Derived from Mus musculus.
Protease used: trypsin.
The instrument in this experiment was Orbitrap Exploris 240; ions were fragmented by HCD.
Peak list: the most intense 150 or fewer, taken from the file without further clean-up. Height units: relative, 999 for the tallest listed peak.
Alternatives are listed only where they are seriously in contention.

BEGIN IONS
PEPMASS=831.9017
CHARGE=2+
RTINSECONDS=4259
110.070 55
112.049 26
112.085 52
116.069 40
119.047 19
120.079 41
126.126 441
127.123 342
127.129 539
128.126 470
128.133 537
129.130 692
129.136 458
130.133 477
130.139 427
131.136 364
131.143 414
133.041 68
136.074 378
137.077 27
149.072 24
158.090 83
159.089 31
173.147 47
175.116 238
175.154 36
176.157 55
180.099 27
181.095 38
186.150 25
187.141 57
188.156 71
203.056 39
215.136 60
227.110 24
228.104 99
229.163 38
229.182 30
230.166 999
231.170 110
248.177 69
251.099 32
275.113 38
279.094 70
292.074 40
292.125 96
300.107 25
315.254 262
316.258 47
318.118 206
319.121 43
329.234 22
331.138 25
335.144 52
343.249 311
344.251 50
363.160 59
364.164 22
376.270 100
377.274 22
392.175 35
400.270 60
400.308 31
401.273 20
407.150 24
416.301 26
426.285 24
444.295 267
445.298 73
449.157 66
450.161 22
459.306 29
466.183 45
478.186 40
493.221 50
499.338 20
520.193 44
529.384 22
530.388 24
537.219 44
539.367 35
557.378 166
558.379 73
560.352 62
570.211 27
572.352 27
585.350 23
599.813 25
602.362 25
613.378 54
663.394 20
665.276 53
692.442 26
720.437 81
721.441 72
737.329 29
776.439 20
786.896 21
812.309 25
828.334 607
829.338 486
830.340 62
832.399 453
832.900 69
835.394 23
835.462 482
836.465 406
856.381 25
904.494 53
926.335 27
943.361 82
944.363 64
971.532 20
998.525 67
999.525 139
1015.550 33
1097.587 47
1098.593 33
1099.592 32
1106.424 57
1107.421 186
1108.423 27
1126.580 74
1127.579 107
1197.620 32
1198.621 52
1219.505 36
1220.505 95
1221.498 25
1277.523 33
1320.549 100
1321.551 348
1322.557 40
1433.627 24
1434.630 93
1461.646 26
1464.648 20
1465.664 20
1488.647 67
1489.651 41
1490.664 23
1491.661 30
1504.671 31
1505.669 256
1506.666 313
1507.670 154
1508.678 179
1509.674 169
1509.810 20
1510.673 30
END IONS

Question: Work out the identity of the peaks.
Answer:
  175.116 y1 +R
  335.144 y2 +C[Carbamidomethyl]
  466.183 y3 +M
  537.219 y4 +A
  665.276 y5 +Q
  828.334 y6 +Y
  943.361 y7 +D
  1106.424 y8 +Y
  1219.505 y9 +L
  1320.549 y10 +T
  343.249 b1 +[TMT6plex]-I
  444.295 b2 +T
  557.378 b3 +L
  720.437 b4 +Y
  835.462 b5 +D
  998.525 b6 +Y
  1126.580 b7 +Q
  1197.620 b8 +A
  158.090 y1-NH3
  318.118 y2-NH3
  449.157 y3-NH3
  520.193 y4-NH3
  926.335 y7-NH3
  426.285 b2-H2O
  539.367 b3-H2O
  315.254 a1
  416.301 a2
  529.384 a3
  692.442 a4
  1098.593 a7
  187.141 internal TL-CO
  215.136 internal TL
  251.099 internal YD-CO
  279.094 internal YD
  292.074 internal MC[Carbamidomethyl]
  292.125 internal YQ
  331.138 internal QAM
  363.160 internal YQA
  392.175 internal LYD
  407.150 internal DYQ
  478.186 internal DYQA
  493.221 internal TLYD
  570.211 internal YDYQ
  112.085 immonium R-NH3
  133.041 immonium C(cam)
  136.074 immonium Y
  230.166 tag ion
  126.126 reporter ion
  127.123 reporter ion
  127.129 reporter ion
  128.126 reporter ion
  128.133 reporter ion
  129.130 reporter ion
  129.136 reporter ion
  130.133 reporter ion
  130.139 reporter ion
  131.136 reporter ion
  131.143 reporter ion
  137.077 immonium Y 13C
  231.170 tag ion 13C
  316.258 a1 13C
  319.121 y2-NH3 13C
  344.251 b1 13C
  364.164 internal YQA 13C
  445.298 b2 13C
  450.161 y3-NH3 13C
  558.379 b3 13C
  721.441 b4 13C
  829.338 y6 13C
  830.340 y6 13C2
  836.465 b5 13C
  944.363 y7 13C
  1099.592 a7 13C

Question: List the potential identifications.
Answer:
1. [TMT6plex]-ITLYDYQAMC[Carbamidomethyl]R 99%

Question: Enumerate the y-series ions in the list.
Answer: y1, y2, y3, y4, y5, y6, y7, y8, y9 and y10.

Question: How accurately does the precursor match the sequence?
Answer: Referenced to the computed m/z of 831.9127, the error is -13.2 ppm.